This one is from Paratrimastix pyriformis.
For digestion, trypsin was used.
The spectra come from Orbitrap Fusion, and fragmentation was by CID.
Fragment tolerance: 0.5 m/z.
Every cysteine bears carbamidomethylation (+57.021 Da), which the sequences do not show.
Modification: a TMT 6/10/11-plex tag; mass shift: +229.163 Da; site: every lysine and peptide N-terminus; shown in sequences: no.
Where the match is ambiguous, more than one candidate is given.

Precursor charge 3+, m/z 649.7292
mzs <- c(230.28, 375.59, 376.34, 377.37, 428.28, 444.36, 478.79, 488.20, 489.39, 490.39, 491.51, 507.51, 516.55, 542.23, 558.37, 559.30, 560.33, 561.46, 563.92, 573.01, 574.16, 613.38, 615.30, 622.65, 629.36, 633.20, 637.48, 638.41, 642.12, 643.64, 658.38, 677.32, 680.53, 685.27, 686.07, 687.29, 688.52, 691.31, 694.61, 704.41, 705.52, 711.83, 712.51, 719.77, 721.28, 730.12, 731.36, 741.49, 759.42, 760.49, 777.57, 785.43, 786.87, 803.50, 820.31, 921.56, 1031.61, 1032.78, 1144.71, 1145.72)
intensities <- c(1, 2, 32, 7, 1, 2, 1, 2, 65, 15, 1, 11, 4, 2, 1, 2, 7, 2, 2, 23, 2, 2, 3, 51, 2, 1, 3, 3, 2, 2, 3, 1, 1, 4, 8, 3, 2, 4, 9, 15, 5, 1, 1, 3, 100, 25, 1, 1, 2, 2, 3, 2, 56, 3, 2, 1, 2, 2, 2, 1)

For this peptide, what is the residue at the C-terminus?
Lysine (K).

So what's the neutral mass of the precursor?
Using (m/z − 1.00728) × 3, the mass is 1946.166 Da.

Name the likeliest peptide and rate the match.
VVMVTGGTGLVGSAIK (almost certain, 99%)

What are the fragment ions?
376.34 y1+, 377.37 y1+ iso1, 489.39 y2+, 490.39 y2+ iso1, 507.51 b9-H2O++, 516.55 b9++, 559.30 b3+, 560.33 y3+, 561.46 y3+ iso1, 573.01 b10++, 622.65 b11++, 658.38 b4+, 685.27 b13-H2O++, 686.07 y13-H2O++ or b13-NH3++, 694.61 b13++, 704.41 y5+, 705.52 y5+ iso1, 730.12 b14++, 759.42 b5+, 777.57 b15-H2O++, 785.43 y6-H2O+, 786.87 b15++, 803.50 y6+, 1031.61 b9+, 1032.78 b9+ iso1

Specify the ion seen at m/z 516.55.
mz=516.55; ion=b9++; description=the first 9 residues (VVMVTGGTG), charge 2+